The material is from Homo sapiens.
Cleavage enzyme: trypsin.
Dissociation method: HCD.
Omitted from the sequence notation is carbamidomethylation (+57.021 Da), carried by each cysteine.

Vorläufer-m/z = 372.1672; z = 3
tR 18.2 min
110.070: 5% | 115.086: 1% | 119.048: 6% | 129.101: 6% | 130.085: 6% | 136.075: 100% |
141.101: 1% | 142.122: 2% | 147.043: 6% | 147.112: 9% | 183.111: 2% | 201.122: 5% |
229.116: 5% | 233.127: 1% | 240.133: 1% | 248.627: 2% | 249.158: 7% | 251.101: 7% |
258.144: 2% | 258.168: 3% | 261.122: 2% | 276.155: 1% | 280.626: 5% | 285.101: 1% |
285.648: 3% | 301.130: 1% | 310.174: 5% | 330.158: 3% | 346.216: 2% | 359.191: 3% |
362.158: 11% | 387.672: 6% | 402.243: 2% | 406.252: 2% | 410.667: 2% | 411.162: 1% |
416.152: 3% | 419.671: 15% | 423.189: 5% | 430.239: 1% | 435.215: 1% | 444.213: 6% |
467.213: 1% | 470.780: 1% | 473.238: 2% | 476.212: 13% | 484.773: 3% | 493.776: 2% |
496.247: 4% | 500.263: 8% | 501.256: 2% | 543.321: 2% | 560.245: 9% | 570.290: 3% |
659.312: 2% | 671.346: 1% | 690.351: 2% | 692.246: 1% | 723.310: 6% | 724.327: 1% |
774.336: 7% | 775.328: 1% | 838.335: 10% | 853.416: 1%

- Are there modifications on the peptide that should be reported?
  Yes, it carries oxidation on M6.

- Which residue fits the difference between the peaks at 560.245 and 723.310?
  Difference 163.065, in line with tyrosine (Y) (residue mass 163.063).

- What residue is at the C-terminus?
  K = lysine.

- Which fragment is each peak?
  147.112 -> y1, 276.155 -> y2, 423.189 -> y3, 560.245 -> y4, 280.626 -> y4^2, 723.310 -> y5, 362.158 -> y5^2, 838.335 -> y6, 419.671 -> y6^2, 476.212 -> y7^2, 129.101 -> y1-H2O, 130.085 -> y1-NH3, 258.144 -> y2-H2O, 359.191 -> y3-CH4SO, 496.247 -> y4-CH4SO, 248.627 -> y4-CH4SO^2, 659.312 -> y5-CH4SO, 330.158 -> y5-CH4SO^2, 774.336 -> y6-CH4SO, 387.672 -> y6-CH4SO^2, 410.667 -> y6-H2O^2, 444.213 -> y7-CH4SO^2, 411.162 -> b6-H2O^2, 249.158 -> a2, 201.122 -> internal-LD-CO, 229.116 -> internal-LD, 285.101 -> internal-HM[Oxidation], 416.152 -> internal-DYH, 110.070 -> immonium H, 136.075 -> immonium Y

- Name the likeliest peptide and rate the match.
  1) YLDYHM[Oxidation]EK, near certain, 99%

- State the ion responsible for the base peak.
  That peak, m/z 136.075, is immonium Y: the immonium ion of tyrosine.

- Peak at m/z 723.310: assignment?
  The identity of the m/z 723.310 peak is y5: the last 5 residues (YHMEK), charge 1+.